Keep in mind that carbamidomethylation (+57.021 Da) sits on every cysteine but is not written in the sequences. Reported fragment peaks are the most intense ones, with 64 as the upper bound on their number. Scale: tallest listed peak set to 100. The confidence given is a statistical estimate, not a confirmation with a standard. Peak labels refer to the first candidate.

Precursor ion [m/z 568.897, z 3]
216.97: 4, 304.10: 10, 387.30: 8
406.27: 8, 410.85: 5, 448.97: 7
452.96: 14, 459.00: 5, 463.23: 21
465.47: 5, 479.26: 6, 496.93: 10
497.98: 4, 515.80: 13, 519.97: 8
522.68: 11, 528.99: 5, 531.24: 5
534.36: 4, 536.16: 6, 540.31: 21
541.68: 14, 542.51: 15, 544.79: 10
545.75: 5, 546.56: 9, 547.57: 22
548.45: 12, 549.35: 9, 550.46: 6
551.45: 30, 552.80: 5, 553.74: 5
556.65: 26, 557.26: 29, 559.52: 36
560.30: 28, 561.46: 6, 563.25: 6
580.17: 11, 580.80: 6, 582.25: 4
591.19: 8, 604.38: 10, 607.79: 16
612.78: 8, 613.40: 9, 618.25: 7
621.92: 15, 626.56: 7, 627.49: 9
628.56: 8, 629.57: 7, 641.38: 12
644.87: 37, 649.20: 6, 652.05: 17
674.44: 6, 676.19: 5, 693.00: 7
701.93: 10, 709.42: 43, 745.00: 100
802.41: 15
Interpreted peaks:
216.97,b2
406.27,y4
463.23,y5
522.68,y9(2+)
540.31,b9(2+)
580.17,y10(2+)
621.92,b10(2+)
641.38,b11-18(2+)
644.87,y11(2+)
709.42,y12(2+)
745.00,y13(2+)
Shortlist:
1. DTAEEDDRM(+15.99)YGGSSR [very strong]
Formula: C65H101N21O31S
Calculated mass: 1703.6693 Da
Protein: Protein bassoon (Bsn, O88778)
Protein positions: 3424-3438
Taxon: Rattus norvegicus
Neutral mass: 1703.669 Da
Residues the ladder does not order: D1-T2, D7-M9, G12-R15

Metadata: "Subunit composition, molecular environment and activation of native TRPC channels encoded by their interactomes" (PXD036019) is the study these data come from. The study covers Mus musculus and Rattus norvegicus. Recorded for this sample: material: brain plasma membrane-enriched fraction; extract: solubilised in ComplexioLyte CL-91. Protease: trypsin. The fragment scans are low resolution (about ±0.5 m/z).